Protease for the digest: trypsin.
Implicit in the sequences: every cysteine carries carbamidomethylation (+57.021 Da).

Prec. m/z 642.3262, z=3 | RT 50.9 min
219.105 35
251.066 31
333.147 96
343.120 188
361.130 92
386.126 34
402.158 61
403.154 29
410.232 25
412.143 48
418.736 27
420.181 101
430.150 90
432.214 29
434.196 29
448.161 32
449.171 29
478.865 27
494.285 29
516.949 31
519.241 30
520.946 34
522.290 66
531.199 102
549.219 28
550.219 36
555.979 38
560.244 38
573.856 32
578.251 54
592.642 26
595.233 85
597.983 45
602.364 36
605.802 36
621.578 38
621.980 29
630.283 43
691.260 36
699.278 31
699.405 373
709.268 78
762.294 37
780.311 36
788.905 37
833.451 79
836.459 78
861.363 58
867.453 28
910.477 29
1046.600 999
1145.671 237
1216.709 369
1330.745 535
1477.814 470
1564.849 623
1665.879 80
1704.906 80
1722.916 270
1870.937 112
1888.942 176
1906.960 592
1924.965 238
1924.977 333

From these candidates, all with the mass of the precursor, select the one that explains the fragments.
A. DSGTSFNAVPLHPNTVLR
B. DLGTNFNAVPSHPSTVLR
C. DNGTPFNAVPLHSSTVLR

Candidate A, DSGTSFNAVPLHPNTVLR. Series b and y, matched ions: 18 for A, 0 for B and 0 for C.

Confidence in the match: 99%
Identified fragments:
1046.600  y9
1564.849  y14
1330.745  y12
1477.814  y13
699.405  y6
1216.709  y11
1722.916  y16
1924.965  prec
1145.671  y10
343.120  b4-H2O
420.181  internal SFNA
361.130  b4
430.150  b5-H2O
595.233  b6
1665.879  y15
1704.906  y16-H2O
833.451  y15²⁺
709.268  b7
836.459  y7
861.363  b9-H2O
762.294  b8-H2O
602.364  y5
780.311  b8
691.260  b7-H2O
448.161  b5
418.736  y7²⁺
410.232  y7-NH3²⁺